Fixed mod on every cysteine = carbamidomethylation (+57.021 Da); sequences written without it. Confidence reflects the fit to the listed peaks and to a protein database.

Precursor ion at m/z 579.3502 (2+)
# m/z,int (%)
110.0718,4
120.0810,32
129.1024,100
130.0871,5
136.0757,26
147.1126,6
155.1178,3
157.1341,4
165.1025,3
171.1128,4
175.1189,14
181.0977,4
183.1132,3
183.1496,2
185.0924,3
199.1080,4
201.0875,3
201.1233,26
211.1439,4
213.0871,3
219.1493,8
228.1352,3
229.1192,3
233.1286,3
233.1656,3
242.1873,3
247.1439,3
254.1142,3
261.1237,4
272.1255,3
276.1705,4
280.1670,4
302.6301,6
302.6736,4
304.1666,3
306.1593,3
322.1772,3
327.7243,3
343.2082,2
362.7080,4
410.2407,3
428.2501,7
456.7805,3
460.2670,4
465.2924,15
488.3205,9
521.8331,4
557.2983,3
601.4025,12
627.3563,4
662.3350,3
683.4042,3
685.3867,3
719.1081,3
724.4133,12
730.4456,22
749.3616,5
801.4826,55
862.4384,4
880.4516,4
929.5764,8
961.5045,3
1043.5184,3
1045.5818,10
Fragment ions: 175.1189 is y(1) +R, 488.3205 is y(4) +SLL, 601.4025 is y(5) +L, 730.4456 is y(6) +E, 801.4826 is y(7) +A, 929.5764 is y(8) +K, 465.2924 is y(8)^2, 521.8331 is y(9)^2 +L, 229.1192 is b(2) +DL, 428.2501 is b(4) +KA, 557.2983 is b(5) +E, 456.7805 is y(8)-17^2, 410.2407 is b(4)-18, 201.1233 is a(2)
Putative peptide: DLKAELSLLR (99%)
Mass error: +3.7 ppm
Explained intensity: 35%
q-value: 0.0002
Neutral mass: 1156.686 Da

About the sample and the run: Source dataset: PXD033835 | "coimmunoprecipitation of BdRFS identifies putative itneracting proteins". Sample origin: Brachypodium distachyon. Proteolysis was carried out with trypsin. Data were collected with HCD fragmentation on Q Exactive HF.